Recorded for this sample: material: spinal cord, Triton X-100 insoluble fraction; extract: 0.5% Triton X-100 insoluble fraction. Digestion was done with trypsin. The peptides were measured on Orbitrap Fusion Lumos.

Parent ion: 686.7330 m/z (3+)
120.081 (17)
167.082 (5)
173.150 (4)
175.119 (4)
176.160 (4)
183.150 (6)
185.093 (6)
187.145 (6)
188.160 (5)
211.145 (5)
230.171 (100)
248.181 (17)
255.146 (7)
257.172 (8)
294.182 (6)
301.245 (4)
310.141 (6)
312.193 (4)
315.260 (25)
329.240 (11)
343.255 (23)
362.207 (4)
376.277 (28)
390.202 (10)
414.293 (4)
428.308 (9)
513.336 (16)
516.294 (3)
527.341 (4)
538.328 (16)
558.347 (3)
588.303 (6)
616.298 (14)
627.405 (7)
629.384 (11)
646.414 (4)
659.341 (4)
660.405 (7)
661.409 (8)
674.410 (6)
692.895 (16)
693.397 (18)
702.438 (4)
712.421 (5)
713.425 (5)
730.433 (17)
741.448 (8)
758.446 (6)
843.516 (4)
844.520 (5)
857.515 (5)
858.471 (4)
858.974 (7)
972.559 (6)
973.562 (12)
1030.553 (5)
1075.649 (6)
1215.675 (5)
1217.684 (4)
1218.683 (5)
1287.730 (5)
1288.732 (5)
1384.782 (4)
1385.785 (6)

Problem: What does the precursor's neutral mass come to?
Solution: It is 2057.177 Da, since (m/z − 1.00728) × 3 gives that value.

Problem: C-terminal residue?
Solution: Residue: lysine (K).

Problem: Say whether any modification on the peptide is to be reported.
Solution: Yes, as follows: a TMT 6/10/11-plex tag on the N-terminus and a TMT 6/10/11-plex tag on K14.

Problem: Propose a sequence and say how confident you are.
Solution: [TMT6plex]-IPSFPPDLGFPERK[TMT6plex]
Match probability: 0.99

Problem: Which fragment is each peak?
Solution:
- 376.277: y1
- 1075.649: y7
- 538.328: y7 2+
- 1287.730: y9
- 1384.782: y10
- 692.895: y10 2+
- 858.471: y13 2+
- 343.255: b1
- 527.341: b3
- 674.410: b4
- 741.448: y4-NH3
- 315.260: a1
- 646.414: a4
- 310.141: int(PPD)
- 120.081: imm F
- 230.171: tag ion
- 693.397: y10 2+ 13C
- 858.974: y13 2+ 13C
- 1288.732: y9 13C
- 1385.785: y10 13C
Apparently also in the isolation window: [TMT6plex]-VVSNTIEPLTLFHK[TMT6plex] [z=3] - b2 428.308, y2 513.336, b4 629.384, y3 660.405, b5 730.433, b6 843.516, b7 972.559